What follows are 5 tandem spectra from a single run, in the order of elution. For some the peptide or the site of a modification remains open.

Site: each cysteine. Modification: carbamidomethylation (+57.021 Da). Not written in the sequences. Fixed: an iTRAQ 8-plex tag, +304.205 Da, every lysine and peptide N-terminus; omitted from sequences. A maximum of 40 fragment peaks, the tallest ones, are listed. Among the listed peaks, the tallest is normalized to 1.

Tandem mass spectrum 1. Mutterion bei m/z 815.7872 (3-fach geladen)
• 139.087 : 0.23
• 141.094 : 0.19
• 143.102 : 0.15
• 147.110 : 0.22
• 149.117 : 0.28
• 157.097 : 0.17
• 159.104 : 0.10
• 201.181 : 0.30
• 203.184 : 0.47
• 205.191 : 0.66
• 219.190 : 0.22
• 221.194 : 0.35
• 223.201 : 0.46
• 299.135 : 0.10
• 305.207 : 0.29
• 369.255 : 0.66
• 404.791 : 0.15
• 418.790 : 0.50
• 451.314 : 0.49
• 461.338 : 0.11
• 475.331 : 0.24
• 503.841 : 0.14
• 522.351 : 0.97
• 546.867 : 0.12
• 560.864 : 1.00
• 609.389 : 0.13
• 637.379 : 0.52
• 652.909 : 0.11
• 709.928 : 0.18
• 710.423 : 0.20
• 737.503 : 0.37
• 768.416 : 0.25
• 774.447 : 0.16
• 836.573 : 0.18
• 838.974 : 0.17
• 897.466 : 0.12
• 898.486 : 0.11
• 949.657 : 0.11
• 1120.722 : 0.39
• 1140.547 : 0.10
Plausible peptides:
* KVLGNPSNEEMN(deam)AK isolated at M+1 - fairly confident
Modified residues: deamidation on N12
Neutral mass: 2444.340 Da (M+1 peak)
Residues whose order the peaks leave open: none
Assignments: 305.207 is tag ion, 369.255 is b1++, 418.790 is b2++, 451.314 is y1, 475.331 is b3++, 503.841 is b4++, 522.351 is y2, 560.864 is b5++, 609.389 is b6++, 637.379 is y3, 652.909 is b7++, 709.928 is b8++, 710.423 is b8++ M+1, 737.503 is b1, 768.416 is y4, 774.447 is b9++, 836.573 is b2, 838.974 is b10++, 897.466 is y5, 949.657 is b3, 1120.722 is b5, 1140.547 is y7

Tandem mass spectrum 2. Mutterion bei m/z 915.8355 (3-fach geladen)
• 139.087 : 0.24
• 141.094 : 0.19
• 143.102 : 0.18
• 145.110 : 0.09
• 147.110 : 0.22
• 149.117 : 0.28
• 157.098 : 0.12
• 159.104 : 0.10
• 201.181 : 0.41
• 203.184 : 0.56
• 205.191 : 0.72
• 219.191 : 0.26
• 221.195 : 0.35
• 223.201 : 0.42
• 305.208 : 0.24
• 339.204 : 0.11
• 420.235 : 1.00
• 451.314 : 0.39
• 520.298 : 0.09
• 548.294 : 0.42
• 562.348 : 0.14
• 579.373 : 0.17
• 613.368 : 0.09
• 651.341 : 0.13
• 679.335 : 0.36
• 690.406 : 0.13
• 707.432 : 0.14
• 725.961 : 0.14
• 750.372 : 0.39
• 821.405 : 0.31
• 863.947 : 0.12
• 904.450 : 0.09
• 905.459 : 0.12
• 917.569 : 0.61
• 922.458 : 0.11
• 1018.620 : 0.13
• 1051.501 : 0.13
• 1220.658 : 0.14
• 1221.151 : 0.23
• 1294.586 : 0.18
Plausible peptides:
* DQMAATEQDKTPLQQK isolated at M+1 - confident
Modified residues: only the fixed ones
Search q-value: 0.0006
Neutral mass: 2744.485 Da (M+1 peak)
Residues whose order the peaks leave open: Q8-D9, P12-L13
Assignments: 339.204 is int. PLQ, 420.235 is b1, 451.314 is y1, 520.298 is a2, 548.294 is b2, 562.348 is y2-NH3, 579.373 is y2, 651.341 is a3, 679.335 is b3, 690.406 is y3-NH3, 707.432 is y3, 725.961 is y7++, 750.372 is b4, 821.405 is b5, 863.947 is b10++, 904.450 is b6-H2O, 905.459 is b11-H2O++, 917.569 is y5, 922.458 is b6, 1018.620 is y6, 1051.501 is b7, 1294.586 is b9

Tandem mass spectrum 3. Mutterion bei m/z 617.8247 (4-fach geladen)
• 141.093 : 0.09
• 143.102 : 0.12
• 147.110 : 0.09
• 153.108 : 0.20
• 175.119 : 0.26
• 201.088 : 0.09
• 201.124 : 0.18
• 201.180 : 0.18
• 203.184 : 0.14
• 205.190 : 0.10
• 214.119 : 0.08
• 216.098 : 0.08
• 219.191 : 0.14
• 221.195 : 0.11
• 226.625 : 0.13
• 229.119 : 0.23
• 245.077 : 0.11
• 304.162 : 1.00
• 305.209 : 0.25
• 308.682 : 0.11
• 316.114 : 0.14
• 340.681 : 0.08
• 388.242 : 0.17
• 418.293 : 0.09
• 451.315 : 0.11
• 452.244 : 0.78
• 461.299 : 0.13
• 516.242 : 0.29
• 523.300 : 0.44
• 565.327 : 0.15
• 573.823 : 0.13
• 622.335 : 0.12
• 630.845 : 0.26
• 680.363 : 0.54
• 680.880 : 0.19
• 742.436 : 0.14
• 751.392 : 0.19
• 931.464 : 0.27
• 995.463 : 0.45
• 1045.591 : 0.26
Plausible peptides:
* M(ox)LDAEDIVNTPKPDER isolated at M+1 - fairly confident
* M(ox)LDAEDIVN(deam)TPKPDER - doubtful
Modified residues: oxidation on M1
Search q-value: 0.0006
Organism: Sus scrofa
Neutral mass: 2467.270 Da (M+1 peak)
Residues whose order the peaks leave open: E5-D6, I7-V8, P11-K12, P13-D14
Assignments (top candidate): 175.119 is y1, 201.088 is int. AE, 201.124 is int. LD-CO, 214.119 is int. VN, 216.098 is int. NT, 229.119 is int. LD, 245.077 is int. ED, 304.162 is y2, 316.114 is int. DAE, 452.244 is b1, 516.242 is y4, 523.300 is y6++, 565.327 is b2, 573.823 is y7++, 622.335 is y8-NH3++, 630.845 is y8++, 680.363 is b3, 742.436 is int. PKPD, 751.392 is b4, 931.464 is b6-CH4SO, 995.463 is b6, 1045.591 is y6

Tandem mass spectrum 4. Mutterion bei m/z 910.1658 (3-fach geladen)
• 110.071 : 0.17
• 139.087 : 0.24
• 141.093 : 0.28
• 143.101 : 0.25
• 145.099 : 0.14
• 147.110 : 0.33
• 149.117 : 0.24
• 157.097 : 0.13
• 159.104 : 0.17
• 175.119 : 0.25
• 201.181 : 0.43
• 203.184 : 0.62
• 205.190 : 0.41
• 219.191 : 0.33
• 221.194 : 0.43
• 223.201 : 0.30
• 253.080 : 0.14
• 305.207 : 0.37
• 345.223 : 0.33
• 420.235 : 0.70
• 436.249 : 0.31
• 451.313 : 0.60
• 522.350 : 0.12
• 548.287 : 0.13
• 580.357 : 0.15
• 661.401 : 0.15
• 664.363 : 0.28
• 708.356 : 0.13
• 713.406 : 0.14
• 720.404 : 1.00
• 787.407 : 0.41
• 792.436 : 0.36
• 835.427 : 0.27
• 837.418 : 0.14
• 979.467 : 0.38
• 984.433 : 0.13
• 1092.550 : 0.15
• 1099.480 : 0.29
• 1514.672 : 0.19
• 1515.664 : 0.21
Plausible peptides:
* MLDAEDIVNTPKPDEK isolated at M+1 - leaning
* MLDAEDIVN(deam)TPKPDEK - doubtful
Neutral mass: 2727.476 Da (M+1 peak)
Assignments (top candidate): 436.249 is b1, 451.313 is y1, 580.357 is y2, 661.401 is y6++, 664.363 is b3, 792.436 is y4, 979.467 is b6, 1092.550 is b7

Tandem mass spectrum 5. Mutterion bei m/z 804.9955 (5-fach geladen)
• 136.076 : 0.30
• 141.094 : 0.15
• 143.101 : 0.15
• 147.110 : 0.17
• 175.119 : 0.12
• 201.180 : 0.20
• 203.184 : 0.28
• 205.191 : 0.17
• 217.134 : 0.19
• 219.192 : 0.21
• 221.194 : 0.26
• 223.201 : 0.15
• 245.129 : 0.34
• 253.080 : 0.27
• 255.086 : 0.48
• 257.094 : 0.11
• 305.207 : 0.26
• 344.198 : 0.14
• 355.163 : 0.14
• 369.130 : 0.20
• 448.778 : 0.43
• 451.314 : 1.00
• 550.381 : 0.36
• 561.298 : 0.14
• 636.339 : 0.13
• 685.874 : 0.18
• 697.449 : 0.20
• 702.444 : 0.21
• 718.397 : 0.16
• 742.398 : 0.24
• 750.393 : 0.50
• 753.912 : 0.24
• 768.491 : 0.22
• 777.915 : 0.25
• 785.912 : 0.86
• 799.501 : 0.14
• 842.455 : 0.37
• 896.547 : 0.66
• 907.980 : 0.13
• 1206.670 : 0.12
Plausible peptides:
* M(ox)KEEEVEALMAGQEDSN(deam)GCINYEAFVK - leaning
* M(ox)KEEEVEALMAGQEDSNGCINYEAFVK isolated at M+1 - doubtful
* M(ox)KEEEVEALMAGQEDSNGCIN(deam)YEAFVK - doubtful
Neutral mass: 4019.941 Da
Assignments (top candidate): 136.076 is Y immonium, 451.314 is y1, 550.381 is y2, 636.339 is b5++, 685.874 is b6++, 697.449 is y3, 750.393 is b7++, 768.491 is y4, 785.912 is b8++, 842.455 is b9++, 907.980 is b10++

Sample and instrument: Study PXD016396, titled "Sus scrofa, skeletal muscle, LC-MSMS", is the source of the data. Species sampled: Sus scrofa domesticus. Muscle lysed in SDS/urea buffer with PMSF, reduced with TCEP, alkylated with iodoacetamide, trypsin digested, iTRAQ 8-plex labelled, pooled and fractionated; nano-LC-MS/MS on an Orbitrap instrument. Experimental condition: run type: fraction series; strain: Duroc x Landrace x Large White crossbred; material: longissimus dorsi skeletal muscle; multiplexed diets: control (1.31% lysine), lysine deficiency (0.83% lysine), lysine rescue, pooled reference; fraction: 8. Digestion: trypsin. Tandem mass spectra were obtained on Orbitrap Fusion by means of HCD fragmentation.